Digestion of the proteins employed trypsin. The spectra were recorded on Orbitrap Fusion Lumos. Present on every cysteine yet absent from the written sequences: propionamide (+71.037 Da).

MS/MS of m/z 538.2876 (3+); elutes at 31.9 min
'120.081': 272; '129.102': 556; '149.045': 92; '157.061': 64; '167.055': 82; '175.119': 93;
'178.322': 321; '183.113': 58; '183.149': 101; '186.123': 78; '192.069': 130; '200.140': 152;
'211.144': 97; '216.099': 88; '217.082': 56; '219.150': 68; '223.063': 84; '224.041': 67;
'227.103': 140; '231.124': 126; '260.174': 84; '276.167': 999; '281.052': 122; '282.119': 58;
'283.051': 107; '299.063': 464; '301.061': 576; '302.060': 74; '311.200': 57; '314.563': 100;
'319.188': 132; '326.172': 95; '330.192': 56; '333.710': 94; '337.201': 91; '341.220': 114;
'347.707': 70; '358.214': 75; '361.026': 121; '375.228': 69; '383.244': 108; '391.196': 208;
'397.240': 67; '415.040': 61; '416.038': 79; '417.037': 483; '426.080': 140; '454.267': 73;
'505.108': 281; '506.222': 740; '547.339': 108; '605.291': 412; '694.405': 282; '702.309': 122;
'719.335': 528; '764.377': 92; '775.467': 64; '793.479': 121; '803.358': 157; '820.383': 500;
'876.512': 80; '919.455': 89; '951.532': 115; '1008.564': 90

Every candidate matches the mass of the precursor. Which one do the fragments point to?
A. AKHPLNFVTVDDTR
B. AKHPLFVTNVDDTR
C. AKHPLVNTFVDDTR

It is B, AKHPLFVTNVDDTR.

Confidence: secure, 99%
Annotation: 120.081 -> imm F, 175.119 -> y1, 183.113 -> b2-17, 183.149 -> internal-PL-28, 200.140 -> b2, 211.144 -> internal-PL, 216.099 -> internal-TN, 217.082 -> internal-DT, 276.167 -> y2, 319.188 -> b3-18, 337.201 -> b3, 347.707 -> b6^2+, 358.214 -> internal-PLF, 391.196 -> y3, 397.240 -> b7^2+, 506.222 -> y4, 547.339 -> b5, 605.291 -> y5, 694.405 -> b6, 702.309 -> y6-17, 719.335 -> y6, 775.467 -> b7-18, 793.479 -> b7, 803.358 -> y7-17, 820.383 -> y7, 876.512 -> b8-18, 919.455 -> y8, 1008.564 -> b9